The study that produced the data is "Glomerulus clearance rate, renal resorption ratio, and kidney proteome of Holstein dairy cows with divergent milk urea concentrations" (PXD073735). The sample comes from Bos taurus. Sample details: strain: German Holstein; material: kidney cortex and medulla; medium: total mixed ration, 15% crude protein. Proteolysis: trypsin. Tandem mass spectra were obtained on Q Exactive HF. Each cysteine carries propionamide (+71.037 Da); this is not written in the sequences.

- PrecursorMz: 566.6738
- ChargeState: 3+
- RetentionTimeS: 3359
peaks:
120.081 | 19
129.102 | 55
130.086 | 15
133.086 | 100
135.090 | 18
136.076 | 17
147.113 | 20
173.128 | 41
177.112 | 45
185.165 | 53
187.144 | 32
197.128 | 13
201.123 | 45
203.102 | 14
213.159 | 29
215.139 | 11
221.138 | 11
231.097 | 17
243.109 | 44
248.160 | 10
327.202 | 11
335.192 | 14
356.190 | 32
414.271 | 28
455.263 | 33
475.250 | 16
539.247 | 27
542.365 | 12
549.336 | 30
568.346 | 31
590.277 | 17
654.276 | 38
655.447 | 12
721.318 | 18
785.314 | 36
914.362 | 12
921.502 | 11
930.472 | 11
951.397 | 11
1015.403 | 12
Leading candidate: SLEKETLELLKPIGK [strong]
Molecular formula: C77H136N18O24
Precursor error: +1.2 ppm
Share of listed intensity explained: 23%
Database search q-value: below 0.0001
Species: Bos taurus
Neutral mass: 1697.000 Da
What each peak is:
y(1)-H2O 129.10
y(1)-NH3 130.09
y(1) 147.11
a(2) 173.13
b(2) 201.12
y(4) 414.27
y(5) 542.37
y(6) 655.45
b(8) 930.47
Likely interfering peptide: VINQILTEMDGM(+15.99)STK, 3+, precursor 565.95. Ions: b(2) 213.16, y(2) 248.16, b(3) 327.20, y(3) 335.19, b(4) 455.26, y(5) 539.25, b(5) 568.35, y(6) 654.28, y(7) 785.31, y(8) 914.36, y(9) 1015.40